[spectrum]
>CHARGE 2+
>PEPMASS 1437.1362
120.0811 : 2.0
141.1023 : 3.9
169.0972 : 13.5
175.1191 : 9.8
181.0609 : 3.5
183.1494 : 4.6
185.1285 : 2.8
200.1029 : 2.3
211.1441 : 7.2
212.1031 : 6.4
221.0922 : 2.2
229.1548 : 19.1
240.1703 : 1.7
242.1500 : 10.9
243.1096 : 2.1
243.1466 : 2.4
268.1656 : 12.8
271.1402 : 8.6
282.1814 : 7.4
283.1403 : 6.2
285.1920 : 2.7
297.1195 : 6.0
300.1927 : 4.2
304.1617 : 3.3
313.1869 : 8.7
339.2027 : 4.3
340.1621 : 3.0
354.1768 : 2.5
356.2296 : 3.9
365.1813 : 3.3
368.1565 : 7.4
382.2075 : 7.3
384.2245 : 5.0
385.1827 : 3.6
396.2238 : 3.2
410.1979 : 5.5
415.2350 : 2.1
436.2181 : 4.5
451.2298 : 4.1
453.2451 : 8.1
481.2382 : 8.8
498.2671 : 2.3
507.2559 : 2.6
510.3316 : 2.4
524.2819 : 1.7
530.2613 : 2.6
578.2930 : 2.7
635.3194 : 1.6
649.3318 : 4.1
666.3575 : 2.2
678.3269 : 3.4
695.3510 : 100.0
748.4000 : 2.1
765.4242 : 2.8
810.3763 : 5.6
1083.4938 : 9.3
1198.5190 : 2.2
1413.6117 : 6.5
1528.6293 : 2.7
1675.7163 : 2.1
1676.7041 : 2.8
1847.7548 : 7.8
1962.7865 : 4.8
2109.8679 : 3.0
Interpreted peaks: 175.1191 (y(1) +R) | 304.1617 (y(2) +E) | 451.2298 (y(3) +F) | 695.3510 (y(5) +PF) | 810.3763 (y(6) +D) | 1083.4938 (y(8) +C(cam)I) | 1198.5190 (y(9) +D) | 1413.6117 (y(11) +TN) | 1528.6293 (y(12) +D) | 1675.7163 (y(13) +F) | 1847.7548 (y(15) +GD) | 242.1500 (b(3) +GAI) | 313.1869 (b(4) +A) | 384.2245 (b(5) +A) | 498.2671 (b(6) +N) | 666.3575 (b(8) +PA) | 765.4242 (b(9) +V) | 678.3269 (y(5)-17) | 481.2382 (b(6)-17) | 578.2930 (b(7)-17) | 649.3318 (b(8)-17) | 748.4000 (b(9)-17) | 285.1920 (a(4)) | 356.2296 (a(5)) | 141.1023 (int. PA-28) | 169.0972 (int. PA) | 185.1285 (int. AI) | 212.1031 (int. NP) | 268.1656 (int. PAV) | 283.1403 (int. ANP) | 354.1768 (int. AANP) | 382.2075 (int. NPAV) | 415.2350 (int. PAVF) | 120.0811 (imm(F))
Likeliest peptide: GAIAANPAVFNGDFDTNDC(cam)IDPFFER
Confidence: good
Mods: carbamidomethylation on C19
Elemental formula: C127H181N33O42S
Theoretical neutral mass: 2872.2763 Da
Precursor error: -6.4 ppm
Explained intensity: 67%
Backbone bonds with an ion: 17 of 25
Precursor neutral mass: 2872.258 Da

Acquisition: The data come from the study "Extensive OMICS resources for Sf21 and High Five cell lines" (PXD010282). The study's record names Spodoptera frugiperda and Trichoplusia ni. Experimental condition: strain: Sf21; material: cells; extract: tryptic peptides, high pH reversed-phase prefractionated; method: MaxQuant Andromeda peak list, HCD FTMS. Proteolytic enzyme: trypsin. Multiply charged fragments may be listed at their singly charged m/z, since the data were charge-deconvoluted.